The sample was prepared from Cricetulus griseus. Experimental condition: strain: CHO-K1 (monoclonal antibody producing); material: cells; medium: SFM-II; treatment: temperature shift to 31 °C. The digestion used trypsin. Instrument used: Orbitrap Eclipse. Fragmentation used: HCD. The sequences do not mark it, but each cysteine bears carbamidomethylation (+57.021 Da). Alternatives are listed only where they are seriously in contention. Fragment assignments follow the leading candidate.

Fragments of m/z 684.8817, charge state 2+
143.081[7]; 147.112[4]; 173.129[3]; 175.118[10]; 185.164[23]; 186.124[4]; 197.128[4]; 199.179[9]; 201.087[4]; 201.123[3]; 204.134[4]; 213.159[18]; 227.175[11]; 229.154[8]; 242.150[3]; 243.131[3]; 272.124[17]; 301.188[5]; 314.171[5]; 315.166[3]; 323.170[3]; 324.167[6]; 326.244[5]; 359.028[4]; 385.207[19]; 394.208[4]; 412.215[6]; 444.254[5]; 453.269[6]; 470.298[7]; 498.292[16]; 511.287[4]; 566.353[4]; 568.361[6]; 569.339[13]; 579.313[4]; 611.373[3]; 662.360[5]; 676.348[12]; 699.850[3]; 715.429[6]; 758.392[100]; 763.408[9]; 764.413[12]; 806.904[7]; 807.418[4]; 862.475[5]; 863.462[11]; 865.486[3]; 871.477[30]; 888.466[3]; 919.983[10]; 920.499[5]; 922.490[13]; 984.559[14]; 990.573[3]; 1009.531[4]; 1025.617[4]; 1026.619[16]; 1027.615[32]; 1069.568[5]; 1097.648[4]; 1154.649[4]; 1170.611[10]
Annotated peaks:
ion	m/z
b2	143.081
y1	175.118
b3	272.124
int. AEL	314.171
b4	385.207
a5	470.298
b5	498.292
b6	611.373
y7	758.392
y8	871.477
y9	984.559
y10	1097.648
Top hit: AAELLLPAASAWR
Assignment confidence: 99%
Error: -5.3 ppm | Matched intensity: 39% | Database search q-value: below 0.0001 | Measured neutral mass: 1367.749 Da